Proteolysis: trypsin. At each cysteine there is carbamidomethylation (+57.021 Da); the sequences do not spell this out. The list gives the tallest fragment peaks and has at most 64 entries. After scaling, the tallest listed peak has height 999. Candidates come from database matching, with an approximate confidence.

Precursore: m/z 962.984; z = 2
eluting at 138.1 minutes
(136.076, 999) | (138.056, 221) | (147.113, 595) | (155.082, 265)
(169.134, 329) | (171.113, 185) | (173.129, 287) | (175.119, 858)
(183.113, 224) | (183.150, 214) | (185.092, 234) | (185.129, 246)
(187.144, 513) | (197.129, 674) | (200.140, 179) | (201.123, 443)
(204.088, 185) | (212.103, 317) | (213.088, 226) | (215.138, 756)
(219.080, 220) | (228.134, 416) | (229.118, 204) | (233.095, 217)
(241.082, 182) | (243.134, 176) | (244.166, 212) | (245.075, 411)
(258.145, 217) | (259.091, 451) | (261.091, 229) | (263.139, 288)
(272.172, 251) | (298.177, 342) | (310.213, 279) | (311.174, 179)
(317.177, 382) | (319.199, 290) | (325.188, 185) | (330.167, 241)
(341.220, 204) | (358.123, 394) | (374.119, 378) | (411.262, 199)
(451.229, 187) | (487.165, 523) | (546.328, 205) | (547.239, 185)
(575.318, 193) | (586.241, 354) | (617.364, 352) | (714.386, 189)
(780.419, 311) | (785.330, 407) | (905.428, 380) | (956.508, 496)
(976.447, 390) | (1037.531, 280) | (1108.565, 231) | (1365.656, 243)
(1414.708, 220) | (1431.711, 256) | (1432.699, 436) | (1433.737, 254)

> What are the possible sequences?
LTITMEQAEQYANLTAK [firm]

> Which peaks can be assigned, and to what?
imm. Y	136.08
y1	147.11
a2	187.14
b2-H2O	197.13
y2-H2O	200.14
y2-NH3	201.12
b2	215.14
b3-H2O	310.21
y3	319.20
b4-H2O	411.26
y5	546.33
y6	617.36
y7	780.42
y9	1037.53
y10	1108.57
y12	1365.66